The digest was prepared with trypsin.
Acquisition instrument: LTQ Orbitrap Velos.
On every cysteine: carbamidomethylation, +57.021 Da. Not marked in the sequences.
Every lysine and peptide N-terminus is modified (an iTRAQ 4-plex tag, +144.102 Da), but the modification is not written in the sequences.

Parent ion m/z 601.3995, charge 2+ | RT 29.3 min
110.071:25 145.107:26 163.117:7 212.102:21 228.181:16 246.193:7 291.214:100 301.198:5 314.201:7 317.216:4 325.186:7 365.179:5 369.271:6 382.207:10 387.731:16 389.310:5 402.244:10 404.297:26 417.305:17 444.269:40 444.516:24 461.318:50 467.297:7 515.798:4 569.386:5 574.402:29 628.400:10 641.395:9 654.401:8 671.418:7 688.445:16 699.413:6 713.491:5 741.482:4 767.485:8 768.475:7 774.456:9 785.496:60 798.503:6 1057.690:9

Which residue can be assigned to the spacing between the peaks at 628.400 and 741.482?
A difference of 113.082 is observed; it matches leucine or isoleucine (L/I), residue mass 113.084.

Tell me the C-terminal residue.
K = lysine.

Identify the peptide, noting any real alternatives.
KPNLGLK
Assignment confidence: 99%

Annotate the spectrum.
291.214 = y1, 785.496 = y6, 461.318 = y3, 574.402 = y4, 145.107 = tag ion, 404.297 = y2, 212.102 = int PN, 417.305 = b1, 688.445 = y5, 382.207 = int PNLG, 628.400 = b3, 768.475 = y6-NH3, 325.186 = int PNL, 671.418 = y5-NH3, 798.503 = b5, 389.310 = a1, 713.491 = a4, 741.482 = b4

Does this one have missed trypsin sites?
Missed cleavages: none.